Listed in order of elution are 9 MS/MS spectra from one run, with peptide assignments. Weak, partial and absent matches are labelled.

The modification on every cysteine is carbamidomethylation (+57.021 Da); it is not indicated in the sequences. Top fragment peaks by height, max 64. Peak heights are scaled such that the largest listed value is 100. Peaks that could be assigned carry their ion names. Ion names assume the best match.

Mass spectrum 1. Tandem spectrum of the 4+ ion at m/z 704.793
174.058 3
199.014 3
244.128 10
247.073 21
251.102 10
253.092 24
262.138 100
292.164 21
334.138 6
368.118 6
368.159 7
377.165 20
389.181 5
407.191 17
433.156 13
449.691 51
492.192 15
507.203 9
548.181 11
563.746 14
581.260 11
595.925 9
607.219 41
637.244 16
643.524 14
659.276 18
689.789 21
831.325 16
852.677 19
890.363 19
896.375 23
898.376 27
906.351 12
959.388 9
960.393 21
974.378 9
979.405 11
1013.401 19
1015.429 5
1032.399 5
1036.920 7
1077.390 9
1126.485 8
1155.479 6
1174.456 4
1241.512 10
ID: none found

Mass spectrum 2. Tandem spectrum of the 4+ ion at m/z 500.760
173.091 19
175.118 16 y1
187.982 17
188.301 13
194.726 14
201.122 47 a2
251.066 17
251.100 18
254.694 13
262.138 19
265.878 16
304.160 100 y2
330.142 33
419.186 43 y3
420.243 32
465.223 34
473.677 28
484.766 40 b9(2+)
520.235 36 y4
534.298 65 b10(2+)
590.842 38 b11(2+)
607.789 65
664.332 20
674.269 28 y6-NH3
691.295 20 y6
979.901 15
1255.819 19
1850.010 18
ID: DLKANGNRVVLEGNTDER
Assignment confidence: probable, 90%

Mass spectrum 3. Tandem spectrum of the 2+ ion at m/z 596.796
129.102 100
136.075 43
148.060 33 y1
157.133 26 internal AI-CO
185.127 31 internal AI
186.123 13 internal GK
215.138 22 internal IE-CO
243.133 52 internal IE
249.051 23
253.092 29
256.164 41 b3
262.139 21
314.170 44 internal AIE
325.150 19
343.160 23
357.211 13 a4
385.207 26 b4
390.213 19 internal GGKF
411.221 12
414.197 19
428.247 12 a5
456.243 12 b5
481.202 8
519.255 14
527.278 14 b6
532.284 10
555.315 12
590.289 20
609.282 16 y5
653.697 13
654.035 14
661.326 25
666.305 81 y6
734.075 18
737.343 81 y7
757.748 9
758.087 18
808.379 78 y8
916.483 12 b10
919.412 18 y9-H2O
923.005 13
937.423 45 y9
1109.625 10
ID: AAIEAAGGKFEE
Assignment confidence: secure, 99%

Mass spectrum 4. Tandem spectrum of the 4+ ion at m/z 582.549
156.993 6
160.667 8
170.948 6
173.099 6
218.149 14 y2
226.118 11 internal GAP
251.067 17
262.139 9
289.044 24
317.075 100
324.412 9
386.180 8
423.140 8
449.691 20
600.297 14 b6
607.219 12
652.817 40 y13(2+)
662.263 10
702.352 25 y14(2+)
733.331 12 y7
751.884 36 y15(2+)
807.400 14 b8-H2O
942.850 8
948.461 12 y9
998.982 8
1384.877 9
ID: EKVDGAPQVVAEGVSKEAAEDAK
Assignment confidence: probable, 90%

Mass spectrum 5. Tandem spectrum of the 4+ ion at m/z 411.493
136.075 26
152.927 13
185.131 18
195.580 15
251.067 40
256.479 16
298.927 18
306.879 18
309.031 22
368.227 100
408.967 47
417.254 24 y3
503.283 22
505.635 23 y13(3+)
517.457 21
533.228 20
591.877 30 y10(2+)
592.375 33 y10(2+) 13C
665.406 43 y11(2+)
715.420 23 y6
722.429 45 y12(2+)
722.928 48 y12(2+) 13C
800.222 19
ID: AGANFLRVVGQIKNR
Assignment confidence: probable, 90%

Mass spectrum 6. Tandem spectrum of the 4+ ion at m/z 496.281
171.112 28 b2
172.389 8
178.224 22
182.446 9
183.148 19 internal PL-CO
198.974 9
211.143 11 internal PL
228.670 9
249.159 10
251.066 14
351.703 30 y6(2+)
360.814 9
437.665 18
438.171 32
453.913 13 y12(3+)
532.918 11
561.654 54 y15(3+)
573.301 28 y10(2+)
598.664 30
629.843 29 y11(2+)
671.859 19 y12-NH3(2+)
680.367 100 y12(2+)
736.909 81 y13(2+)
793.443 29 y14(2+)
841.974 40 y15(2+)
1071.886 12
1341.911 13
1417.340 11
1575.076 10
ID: VAEPLITLAKEDSVANRR
Assignment confidence: probable, 90%

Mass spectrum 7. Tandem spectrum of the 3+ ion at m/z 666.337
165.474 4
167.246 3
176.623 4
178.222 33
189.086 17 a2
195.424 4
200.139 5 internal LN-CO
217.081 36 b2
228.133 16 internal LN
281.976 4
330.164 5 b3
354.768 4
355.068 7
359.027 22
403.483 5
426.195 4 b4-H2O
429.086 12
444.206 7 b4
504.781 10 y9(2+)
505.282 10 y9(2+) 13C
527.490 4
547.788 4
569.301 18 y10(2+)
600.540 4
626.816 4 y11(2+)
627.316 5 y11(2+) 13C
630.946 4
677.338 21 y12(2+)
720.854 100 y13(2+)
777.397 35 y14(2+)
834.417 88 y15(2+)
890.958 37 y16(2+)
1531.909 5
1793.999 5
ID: SELNLSTDETRVSYGIGR
Assignment confidence: probable, 90%

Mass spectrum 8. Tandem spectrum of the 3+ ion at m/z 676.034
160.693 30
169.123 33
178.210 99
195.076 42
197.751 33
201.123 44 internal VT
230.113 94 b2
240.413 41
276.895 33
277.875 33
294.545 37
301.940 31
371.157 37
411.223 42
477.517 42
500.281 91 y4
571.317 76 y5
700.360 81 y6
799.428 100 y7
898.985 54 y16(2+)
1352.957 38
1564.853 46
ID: TQVTVKELAQEVEAPVER
Assignment confidence: probable, 90%

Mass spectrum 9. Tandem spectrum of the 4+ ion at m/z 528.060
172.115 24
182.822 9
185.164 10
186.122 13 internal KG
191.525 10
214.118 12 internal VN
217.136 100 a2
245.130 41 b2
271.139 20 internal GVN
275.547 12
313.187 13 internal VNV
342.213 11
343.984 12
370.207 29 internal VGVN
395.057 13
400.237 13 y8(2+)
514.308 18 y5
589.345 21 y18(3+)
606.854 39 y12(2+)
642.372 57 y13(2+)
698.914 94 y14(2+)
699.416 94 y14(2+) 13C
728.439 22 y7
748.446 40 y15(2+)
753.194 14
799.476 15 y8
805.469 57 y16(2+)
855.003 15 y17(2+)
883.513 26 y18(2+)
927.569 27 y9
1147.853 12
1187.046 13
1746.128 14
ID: MLVGVNVLADAVKATLGPKGR
Assignment confidence: secure, 99%

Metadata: enzyme=trypsin. Instrument and fragmentation method: Orbitrap Fusion Lumos, HCD.